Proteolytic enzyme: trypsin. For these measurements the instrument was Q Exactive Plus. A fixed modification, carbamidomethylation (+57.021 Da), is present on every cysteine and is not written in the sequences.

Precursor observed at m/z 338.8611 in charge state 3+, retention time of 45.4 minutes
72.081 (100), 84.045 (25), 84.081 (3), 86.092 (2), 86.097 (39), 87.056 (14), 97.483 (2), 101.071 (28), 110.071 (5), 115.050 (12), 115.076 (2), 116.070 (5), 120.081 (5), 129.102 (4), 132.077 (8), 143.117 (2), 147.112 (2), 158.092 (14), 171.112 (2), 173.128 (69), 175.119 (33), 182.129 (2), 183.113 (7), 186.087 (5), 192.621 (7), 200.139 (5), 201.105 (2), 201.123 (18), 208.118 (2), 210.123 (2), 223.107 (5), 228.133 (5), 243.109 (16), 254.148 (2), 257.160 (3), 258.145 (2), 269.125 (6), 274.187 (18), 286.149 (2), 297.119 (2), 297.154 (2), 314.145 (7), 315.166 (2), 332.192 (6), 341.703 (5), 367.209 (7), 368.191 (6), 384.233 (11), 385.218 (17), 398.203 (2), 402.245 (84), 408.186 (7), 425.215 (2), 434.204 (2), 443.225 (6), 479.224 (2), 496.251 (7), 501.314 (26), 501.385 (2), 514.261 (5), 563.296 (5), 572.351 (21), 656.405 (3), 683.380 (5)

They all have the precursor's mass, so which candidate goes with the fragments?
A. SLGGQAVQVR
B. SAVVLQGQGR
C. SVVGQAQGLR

SLGGQAVQVR, choice A. Ion matches (b and y): 10 for A, 2 for B and 1 for C.

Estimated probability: 99%
Labelled peaks:
- y1 +R, 175.12
- y2 +V, 274.19
- y3 +Q, 402.25
- y4 +V, 501.31
- y5 +A, 572.35
- b2 +SL, 201.12
- b3 +G, 258.15
- b4 +G, 315.17
- b5 +Q, 443.23
- b6 +A, 514.26
- y1-NH3, 158.09
- y2-NH3, 257.16
- y3-H2O, 384.23
- y3-NH3, 385.22
- y6-NH3, 683.38
- b2-H2O, 183.11
- b4-H2O, 297.15
- b5-H2O, 425.22
- b6-H2O, 496.25
- a2, 173.13
- internal GG-CO, 87.06
- internal GG, 115.05
- internal LG-CO, 143.12
- internal LG, 171.11
- internal GQ, 186.09
- internal VQ-CO, 200.14
- internal VQ, 228.13
- internal GGQ, 243.11
- internal GGQA, 314.15
- Imm-V, 72.08
- Imm-Q-NH3, 84.05
- Imm-L/I, 86.10
- Imm-Q, 101.07